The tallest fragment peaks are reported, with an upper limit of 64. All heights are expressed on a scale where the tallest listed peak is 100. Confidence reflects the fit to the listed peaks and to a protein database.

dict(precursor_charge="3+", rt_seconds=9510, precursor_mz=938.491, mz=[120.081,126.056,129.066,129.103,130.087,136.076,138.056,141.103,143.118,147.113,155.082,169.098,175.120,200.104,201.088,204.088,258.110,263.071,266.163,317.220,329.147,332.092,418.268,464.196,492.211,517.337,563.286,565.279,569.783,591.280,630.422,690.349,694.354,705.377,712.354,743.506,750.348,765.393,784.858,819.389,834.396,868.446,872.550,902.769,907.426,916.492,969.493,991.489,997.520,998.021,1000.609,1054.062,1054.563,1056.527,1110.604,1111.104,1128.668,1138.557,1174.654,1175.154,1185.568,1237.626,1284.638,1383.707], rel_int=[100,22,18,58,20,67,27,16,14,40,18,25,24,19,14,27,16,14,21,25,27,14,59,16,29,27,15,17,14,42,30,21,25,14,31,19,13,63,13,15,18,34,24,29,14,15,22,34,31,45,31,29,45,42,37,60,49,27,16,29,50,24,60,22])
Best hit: TAAIHAEAPEFVDM[+15.9949]SVQQEILVTGIK [confident]
Share of listed intensity explained: 40%
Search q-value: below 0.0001
Measured neutral mass: 2812.451 Da
Ion assignments: 120.081: imm. F, 129.103: y1-H2O, 130.087: y1-NH3, 147.113: y1, 155.082: b2-H2O, 317.220: y3, 418.268: y4, 517.337: y5, 569.783: b11^2+, 630.422: y6, 694.354: b7, 743.506: y7, 750.348: b14^2+, 765.393: b8, 784.858: b15-H2O^2+, 834.396: b16-H2O^2+, 872.550: y8, 907.426: b17^2+, 991.489: b10, 1000.609: y9, 1128.668: y10, 1138.557: b11, 1237.626: b12

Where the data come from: The biological material was derived from Bombyx mori. Silkworm proteins, HILIC-enriched and trypsin-digested in solution (or gel bands in-gel digested), run on an Ultimate 3000 nano-HPLC with PepMap precolumn and a Q Exactive HF by LC-MS/MS. The sample: extract: HILIC glycopeptide enrichment, trypsin in-solution digest. Peptides were produced with trypsin as the protease. Spectra were acquired by HCD fragmentation; the instrument was Q Exactive HF.